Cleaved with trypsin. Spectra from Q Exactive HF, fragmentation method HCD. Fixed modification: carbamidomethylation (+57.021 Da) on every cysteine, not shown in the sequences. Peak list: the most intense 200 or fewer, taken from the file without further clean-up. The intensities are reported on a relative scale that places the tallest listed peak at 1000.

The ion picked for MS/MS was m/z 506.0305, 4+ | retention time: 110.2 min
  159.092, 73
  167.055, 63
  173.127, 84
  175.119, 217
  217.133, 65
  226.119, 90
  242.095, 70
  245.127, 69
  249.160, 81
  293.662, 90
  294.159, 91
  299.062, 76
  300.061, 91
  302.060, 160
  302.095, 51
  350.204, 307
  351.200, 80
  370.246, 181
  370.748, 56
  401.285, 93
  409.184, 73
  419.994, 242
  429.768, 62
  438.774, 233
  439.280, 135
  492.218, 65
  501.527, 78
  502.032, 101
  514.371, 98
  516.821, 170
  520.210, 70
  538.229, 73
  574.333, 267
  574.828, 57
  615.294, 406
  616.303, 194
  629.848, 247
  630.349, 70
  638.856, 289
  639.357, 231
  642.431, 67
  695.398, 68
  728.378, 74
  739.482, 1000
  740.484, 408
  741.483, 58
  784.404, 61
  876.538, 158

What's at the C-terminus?
R (arginine).

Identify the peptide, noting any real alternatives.
QMKPFIEDGVHPQLLIR
Estimated probability: 99%
Next best: none in contention

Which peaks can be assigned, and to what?
739.482 y6, 740.484 y6 M+1, 615.294 b5-NH3, 638.856 y11^2, 574.333 y10^2, 629.848 y11-H2O^2, 438.774 y7^2, 639.357 y11^2 M+1, 175.119 y1, 616.303 b5-NH3 M+1, 370.246 y6^2, 516.821 y9^2, 876.538 y7, 439.280 y7^2 M+1, 514.371 y4, 401.285 y3, 226.119 PQ internal, 501.527 precursor-H2O^4, 728.378 b6-NH3, 409.184 DGVH internal, 242.095 b2-H2O, 630.349 y11-H2O^2 M+1, 245.127 PF internal, 695.398 y12^2, 642.431 y5, 217.133 PF-CO internal, 741.483 y6 M+2, 370.748 y6^2 M+1